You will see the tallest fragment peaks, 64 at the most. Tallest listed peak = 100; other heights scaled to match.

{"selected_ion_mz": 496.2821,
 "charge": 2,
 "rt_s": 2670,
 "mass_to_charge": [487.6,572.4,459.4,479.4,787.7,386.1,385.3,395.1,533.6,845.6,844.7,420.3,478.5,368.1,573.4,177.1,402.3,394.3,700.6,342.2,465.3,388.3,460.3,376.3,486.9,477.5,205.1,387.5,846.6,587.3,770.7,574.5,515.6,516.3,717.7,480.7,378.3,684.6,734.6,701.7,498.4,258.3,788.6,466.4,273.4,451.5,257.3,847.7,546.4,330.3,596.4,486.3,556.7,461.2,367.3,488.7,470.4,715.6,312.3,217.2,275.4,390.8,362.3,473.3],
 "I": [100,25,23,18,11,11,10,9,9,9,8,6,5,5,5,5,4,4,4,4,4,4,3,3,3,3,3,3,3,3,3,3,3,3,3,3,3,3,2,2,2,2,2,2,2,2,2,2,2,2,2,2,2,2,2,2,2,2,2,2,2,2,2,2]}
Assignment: FGSQLALQK, very strong, 99%
Modified residues: none
Share of listed intensity explained: 61%
Source protein: Zinc finger protein jing (jing, Q7KHG2)
Protein's organism: Drosophila melanogaster
Neutral mass: 990.550 Da
Residues the ladder does not order: S3-Q4, L7-Q8
Annotated peaks: y3 = 388.3, y4 = 459.4, y5 = 572.4, y7 = 787.7, y8 = 844.7, b2 = 205.1, b4 = 420.3, b5 = 533.6, b8 = 845.6, y2-H2O = 257.3, y2-NH3 = 258.3, y7-H2O(2+) = 385.3, b4-H2O = 402.3, b6-NH3 = 587.3, precursor-H2O(2+) = 487.6, y4 isotope = 460.3, y5 isotope = 573.4, y7 isotope = 788.6, b8 isotope = 846.6

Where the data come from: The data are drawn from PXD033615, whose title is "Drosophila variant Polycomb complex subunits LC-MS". Sample species: Drosophila melanogaster. Formaldehyde-crosslinked nuclear extracts from 12-24 h embryos; tandem IgG and streptavidin affinity purification of tagged baits; on-bead trypsin digestion; C18 StageTip desalting; LC-MS/MS on Orbitrap Velos Pro, Elite or Exploris 480. Sample conditions: material: embryo nuclear extract; time: 12 to 24 h embryos; treatment: bait Ez and Jarid2 (split-tag); genotype: split-tag transgenic line; method: split-tag affinity purification. The digesting enzyme was trypsin. Fragmentation method: CID. Low-resolution MS/MS; allow 0.5 m/z on fragment masses.